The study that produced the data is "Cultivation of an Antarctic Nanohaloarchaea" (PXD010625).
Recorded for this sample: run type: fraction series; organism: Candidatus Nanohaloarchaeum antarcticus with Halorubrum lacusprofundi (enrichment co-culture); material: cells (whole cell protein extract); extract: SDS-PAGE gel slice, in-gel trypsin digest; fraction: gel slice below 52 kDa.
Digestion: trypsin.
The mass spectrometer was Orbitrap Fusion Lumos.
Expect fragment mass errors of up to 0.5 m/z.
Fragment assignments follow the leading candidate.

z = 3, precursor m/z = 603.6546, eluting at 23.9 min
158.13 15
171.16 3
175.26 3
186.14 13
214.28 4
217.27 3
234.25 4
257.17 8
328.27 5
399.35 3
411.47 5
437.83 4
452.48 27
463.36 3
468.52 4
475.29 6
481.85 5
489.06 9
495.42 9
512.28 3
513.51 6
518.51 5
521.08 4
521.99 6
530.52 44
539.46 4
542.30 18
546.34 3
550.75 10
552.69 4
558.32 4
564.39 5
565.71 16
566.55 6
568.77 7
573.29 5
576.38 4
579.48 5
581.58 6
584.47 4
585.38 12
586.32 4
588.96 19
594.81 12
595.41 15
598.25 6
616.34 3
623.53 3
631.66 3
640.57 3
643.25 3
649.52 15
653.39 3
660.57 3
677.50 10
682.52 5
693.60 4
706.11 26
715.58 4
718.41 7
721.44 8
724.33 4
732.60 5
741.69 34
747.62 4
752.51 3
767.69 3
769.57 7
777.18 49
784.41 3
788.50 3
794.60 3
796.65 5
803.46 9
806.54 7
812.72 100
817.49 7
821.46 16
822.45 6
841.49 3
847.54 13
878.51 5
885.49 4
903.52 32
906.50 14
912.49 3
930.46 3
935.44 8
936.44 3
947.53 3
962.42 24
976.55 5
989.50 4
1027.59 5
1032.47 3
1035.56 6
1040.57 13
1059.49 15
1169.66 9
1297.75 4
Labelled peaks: 234.25 [y2] | 463.36 [y4] | 564.39 [y5] | 677.50 [y6] | 806.54 [y7] | 903.52 [y8] | 452.48 [y8++] | 1040.57 [y9] | 1169.66 [y10] | 585.38 [y10++] | 1297.75 [y11] | 649.52 [y11++] | 706.11 [y12++] | 741.69 [y13++] | 777.18 [y14++] | 812.72 [y15++] | 542.30 [y15+++] | 565.71 [y16+++] | 186.14 [b2] | 257.17 [b3] | 328.27 [b4] | 399.35 [b5] | 512.28 [b6] | 769.57 [b8] | 906.50 [b9] | 546.34 [y5-H2O] | 803.46 [y15-H2O++] | 158.13 [a2]
Best hit: (cam)-GAAAALKEHPEITTQSK [80%]